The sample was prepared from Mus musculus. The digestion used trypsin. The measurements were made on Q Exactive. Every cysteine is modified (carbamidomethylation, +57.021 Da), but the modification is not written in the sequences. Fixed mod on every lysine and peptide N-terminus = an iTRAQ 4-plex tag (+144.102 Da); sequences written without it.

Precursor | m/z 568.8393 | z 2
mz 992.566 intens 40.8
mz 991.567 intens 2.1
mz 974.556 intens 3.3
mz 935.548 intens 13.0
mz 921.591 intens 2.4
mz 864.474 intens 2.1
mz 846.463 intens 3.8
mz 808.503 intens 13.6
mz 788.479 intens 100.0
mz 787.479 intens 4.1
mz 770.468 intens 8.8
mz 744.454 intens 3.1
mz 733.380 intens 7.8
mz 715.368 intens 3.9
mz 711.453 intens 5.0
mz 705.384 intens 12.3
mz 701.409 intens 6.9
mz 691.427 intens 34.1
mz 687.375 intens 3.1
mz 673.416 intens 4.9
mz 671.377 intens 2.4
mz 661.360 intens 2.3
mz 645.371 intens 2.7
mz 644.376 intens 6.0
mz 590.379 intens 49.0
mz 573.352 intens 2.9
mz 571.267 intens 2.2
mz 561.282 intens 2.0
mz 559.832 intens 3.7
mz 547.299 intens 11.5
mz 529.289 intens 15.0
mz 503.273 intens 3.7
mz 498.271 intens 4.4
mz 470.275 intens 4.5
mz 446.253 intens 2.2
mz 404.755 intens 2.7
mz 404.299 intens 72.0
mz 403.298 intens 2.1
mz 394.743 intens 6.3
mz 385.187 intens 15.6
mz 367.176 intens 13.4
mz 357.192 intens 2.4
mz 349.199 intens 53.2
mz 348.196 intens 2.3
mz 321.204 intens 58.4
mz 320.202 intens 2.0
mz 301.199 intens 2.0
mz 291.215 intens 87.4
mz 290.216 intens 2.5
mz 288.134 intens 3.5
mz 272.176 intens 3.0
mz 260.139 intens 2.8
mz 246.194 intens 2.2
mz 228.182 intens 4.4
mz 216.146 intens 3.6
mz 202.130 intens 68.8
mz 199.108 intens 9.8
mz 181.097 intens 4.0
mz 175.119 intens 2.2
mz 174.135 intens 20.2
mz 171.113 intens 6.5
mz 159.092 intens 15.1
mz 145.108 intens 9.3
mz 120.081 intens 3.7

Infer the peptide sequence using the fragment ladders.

Precursor m/z 568.8393, charge 2+, neutral mass 1135.664 Da.

In the y series, reading runs from the C-terminus and begins at water plus a proton (19.018):
y1 291.215: +272.197 = K(+144.10)
y2 404.299: +113.084 = L/I
y3 590.379: +186.080 = W
y4 691.427: +101.048 = T
y5 788.479: +97.052 = P
y6 935.548: +147.069 = F
Going from the last y ion to the whole peptide (MH+): 201.12 = G with the terminal +144.10

b ions, from the N-terminus, starting at a proton (1.007):
b1 202.130: +201.123 = G with the terminal +144.10
b2 349.199: +147.069 = F
b3 446.253: +97.054 = P
b4 547.299: +101.046 = T
b5 733.380: +186.081 = W
b6 846.463: +113.083 = L/I
Going from the last b ion to the whole peptide (MH+ minus water): 272.20 = K(+144.10)

So the match is GFPTWLK, and its mass works out to 1135.663 Da. The masses do not tell L from I, so that choice is not read from the ladders.

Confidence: confident, 99%
Marked peaks:
291.215 y(1)
404.299 y(2)
590.379 y(3)
691.427 y(4)
788.479 y(5)
394.743 y(5)²⁺
935.548 y(6)
202.130 b(1)
349.199 b(2)
446.253 b(3)
547.299 b(4)
733.380 b(5)
846.463 b(6)
573.352 y(3)-NH3
673.416 y(4)-H2O
770.468 y(5)-H2O
529.289 b(4)-H2O
715.368 b(5)-H2O
174.135 a(1)
321.204 a(2)
705.384 a(5)
559.832 prec-H2O²⁺
171.113 int PT-CO
181.097 int PT-H2O
199.108 int PT
260.139 int TW-CO
288.134 int TW
367.176 int PTW-H2O
385.187 int PTW
498.271 int PTWL
120.081 immonium F
159.092 immonium W
145.108 tag ion